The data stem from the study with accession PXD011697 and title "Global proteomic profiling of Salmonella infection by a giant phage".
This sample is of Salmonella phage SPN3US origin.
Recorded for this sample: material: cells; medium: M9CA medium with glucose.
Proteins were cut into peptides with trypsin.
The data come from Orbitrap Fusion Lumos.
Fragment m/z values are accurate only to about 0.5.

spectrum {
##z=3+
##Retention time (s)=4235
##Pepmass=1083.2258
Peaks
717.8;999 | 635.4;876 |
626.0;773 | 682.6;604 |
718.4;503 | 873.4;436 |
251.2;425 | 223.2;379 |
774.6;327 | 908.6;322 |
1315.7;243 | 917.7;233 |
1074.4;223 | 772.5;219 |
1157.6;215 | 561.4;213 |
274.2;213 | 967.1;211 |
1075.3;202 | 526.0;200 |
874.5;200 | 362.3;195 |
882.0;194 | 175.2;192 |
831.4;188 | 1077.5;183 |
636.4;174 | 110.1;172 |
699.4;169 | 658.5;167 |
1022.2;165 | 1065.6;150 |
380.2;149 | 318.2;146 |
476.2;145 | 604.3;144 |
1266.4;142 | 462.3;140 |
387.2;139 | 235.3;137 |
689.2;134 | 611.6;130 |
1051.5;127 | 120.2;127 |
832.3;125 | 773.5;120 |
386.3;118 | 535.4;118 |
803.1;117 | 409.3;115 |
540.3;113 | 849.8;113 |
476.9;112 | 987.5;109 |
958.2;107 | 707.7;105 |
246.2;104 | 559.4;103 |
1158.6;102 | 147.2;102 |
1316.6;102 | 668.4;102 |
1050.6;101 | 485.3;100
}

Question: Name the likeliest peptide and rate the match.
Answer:
1. HIEHSLPHVAELALGGTAVGTGLNTHPEYAR (almost certain)

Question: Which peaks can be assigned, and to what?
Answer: 110.1 = H immonium, 175.2 = y1, 223.2 = a2, 246.2 = y2, 251.2 = b2, 318.2 = y5++, 362.3 = b3-H2O, 380.2 = b3, 409.3 = y3, 476.2 = b8++, 526.0 = b9++, 561.4 = b10++, 604.3 = b5, 626.0 = b11++, 635.4 = y5, 636.4 = y5 iso1, 658.5 = y12++, 682.6 = b12++, 699.4 = b6-H2O, 717.8 = b13++, 772.5 = y6, 773.5 = y6 iso1, 774.6 = b14++, 803.1 = b15++, 831.4 = b16++, 873.4 = y7, 874.5 = y7 iso1, 882.0 = b17++, 908.6 = b18-H2O++, 917.7 = b18++, 958.2 = b19-H2O++, 967.1 = b19++, 987.5 = y8, 1050.6 = b9, 1065.6 = b22-H2O++, 1077.5 = precursor-H2O+++, 1157.6 = y10, 1158.6 = y10 iso1, 1266.4 = y25++, 1315.7 = y12, 1316.6 = y12 iso1

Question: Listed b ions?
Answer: b2, b3, b5, b8, b9, b10, b11, b12, b13, b14, b15, b16, b17, b18 and b19.

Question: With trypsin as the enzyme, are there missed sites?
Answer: None.

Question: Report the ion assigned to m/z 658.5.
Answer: The ion observed at m/z 658.5 is y12++. It represents the last 12 residues (GTGLNTHPEYAR), charge 2+.